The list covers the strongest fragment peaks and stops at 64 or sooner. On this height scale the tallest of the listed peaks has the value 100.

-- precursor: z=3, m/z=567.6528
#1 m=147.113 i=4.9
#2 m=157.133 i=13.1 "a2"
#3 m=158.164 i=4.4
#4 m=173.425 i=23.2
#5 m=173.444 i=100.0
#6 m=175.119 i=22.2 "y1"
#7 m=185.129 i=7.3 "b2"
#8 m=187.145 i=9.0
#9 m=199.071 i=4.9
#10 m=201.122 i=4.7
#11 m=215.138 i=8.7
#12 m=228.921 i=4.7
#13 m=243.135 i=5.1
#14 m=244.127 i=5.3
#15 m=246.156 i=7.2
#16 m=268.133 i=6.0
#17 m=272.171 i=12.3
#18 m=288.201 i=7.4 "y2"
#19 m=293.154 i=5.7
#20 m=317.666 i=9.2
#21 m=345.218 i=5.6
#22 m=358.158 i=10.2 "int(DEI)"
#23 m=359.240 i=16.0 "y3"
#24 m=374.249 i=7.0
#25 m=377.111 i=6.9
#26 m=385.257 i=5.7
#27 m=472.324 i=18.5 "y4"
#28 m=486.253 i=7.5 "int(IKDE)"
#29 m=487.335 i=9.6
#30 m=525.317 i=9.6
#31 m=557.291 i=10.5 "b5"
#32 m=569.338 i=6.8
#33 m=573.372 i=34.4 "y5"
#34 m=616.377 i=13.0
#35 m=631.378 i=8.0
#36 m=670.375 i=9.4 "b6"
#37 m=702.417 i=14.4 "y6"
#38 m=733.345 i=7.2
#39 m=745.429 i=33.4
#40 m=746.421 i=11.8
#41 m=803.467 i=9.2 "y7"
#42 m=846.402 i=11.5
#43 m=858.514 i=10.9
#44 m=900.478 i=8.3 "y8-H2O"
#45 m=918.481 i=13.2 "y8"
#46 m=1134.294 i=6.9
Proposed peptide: AIKDEILDTETLALR, 99%
Chemical formula: C74H129N19O26; Calculated mass: 1699.9356 Da; Cleavages seen: 11 of 14; Source protein: Ribosome biogenesis GTPase A (CD630_12580, Q18BC0); Location: 198-212; Taxon: Clostridioides difficile; Observed mass: 1699.937 Da; Residues whose order the peaks leave open: A1-I2, K3-E5

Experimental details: The analysed material came from Clostridioides difficile 630. Experimental condition: strain: 630; material: cell lysate; extract: RNA-bait pull-down eluate (streptavidin beads). For digestion, trypsin was used. The fragmentation method was HCD, and the measurements were made on Orbitrap Fusion.